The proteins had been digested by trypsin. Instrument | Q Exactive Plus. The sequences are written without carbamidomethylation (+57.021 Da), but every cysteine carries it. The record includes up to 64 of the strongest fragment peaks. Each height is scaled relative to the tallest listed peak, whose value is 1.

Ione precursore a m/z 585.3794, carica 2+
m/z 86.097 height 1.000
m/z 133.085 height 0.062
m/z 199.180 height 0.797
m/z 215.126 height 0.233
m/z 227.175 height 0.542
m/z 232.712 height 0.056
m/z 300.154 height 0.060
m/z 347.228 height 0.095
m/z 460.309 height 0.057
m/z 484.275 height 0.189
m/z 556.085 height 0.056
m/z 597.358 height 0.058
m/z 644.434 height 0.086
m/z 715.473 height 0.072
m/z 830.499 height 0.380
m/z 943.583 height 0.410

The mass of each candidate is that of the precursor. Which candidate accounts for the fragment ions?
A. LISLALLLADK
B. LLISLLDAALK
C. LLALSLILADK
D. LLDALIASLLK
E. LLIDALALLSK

Result: E, LLIDALALLSK. b and y ions matched to peaks: 2 for A, 3 for B, 2 for C, 4 for D and 7 for E.

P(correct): 0.99
Peak annotations:
y3	347.23
y4	460.31
y6	644.43
y7	715.47
y8	830.50
y9	943.58
b2	227.18
a2	199.18
int(IDA)	300.15
Imm-L/I	86.10